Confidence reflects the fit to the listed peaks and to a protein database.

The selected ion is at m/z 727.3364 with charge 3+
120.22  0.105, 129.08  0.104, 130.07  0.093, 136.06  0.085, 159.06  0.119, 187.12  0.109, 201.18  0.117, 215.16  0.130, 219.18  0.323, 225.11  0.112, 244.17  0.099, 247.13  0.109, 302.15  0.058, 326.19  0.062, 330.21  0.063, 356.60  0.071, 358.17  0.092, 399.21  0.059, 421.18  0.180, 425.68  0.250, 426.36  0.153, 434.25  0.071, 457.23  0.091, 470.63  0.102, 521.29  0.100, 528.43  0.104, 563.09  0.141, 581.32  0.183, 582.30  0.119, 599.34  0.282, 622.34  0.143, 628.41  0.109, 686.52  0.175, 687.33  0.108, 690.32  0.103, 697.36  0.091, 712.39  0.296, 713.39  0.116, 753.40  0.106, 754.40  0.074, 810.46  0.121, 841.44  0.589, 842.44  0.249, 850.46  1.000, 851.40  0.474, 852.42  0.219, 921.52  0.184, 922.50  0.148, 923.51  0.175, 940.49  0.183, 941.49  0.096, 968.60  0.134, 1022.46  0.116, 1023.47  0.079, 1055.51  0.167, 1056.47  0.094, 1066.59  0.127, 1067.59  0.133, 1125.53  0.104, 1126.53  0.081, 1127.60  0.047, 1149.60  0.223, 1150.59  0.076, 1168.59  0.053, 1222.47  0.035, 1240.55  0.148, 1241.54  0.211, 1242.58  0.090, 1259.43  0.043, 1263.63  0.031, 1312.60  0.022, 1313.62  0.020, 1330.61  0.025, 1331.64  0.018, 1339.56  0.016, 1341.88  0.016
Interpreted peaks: 434.25: y(3), 521.29: y(4), 622.34: y(5), 753.40: y(6), 850.46: y(7), 921.52: y(8), 1022.46: y(9), 1125.53: y(10), 1240.55: y(11), 1339.56: y(12), 225.11: b(2), 399.21: b(4), 599.34: b(6), 712.39: b(7), 356.60: b(7)++, 841.44: b(8), 421.18: b(8)++, 940.49: b(9), 1055.51: b(10), 528.43: b(10)++, 1330.61: b(13), 129.08: y(1)-H2O, 1222.47: y(11)-H2O, 581.32: b(6)-H2O, 1241.54: b(12)-H2O, 1312.60: b(13)-H2O, 159.06: imm(W), 713.39: b(7) isotope, 842.44: b(8) isotope, 851.40: y(7) isotope, 941.49: b(9) isotope, 1023.47: y(9) isotope, 1056.47: b(10) isotope, 1126.53: y(10) isotope, 1242.58: b(12)-H2O isotope, 1313.62: b(13)-H2O isotope, 1331.64: b(13) isotope
Possible peptides:
- SHSSSILEVDCTAPMTSWTK [confident, 99%]
Mods: none; Molecular formula: C92H146N24O33S2; Intensity explained: 57%; Source protein: Ubiquitin carboxyl-terminal hydrolase 54 (Usp54, Q8BL06); Position in protein: 649-668; Precursor neutral mass: 2178.987 Da; Order not shown by the fragments: S1-H2, S5-I6, W18-K20

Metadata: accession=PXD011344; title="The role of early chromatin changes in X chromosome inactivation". Sampled organism(s): Mus musculus. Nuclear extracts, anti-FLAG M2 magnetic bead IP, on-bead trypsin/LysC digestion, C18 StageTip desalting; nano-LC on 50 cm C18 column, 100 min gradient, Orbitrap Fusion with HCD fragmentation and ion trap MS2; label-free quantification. Sample conditions: strain: TX1072 female embryonic stem cell line or derived clone; material: embryonic stem cell nuclear extract; extract: anti-FLAG immunoprecipitation, on-bead digest. Proteins were digested with trypsin. Acquired on Orbitrap Fusion with HCD. Fragment m/z values are accurate only to about 0.5.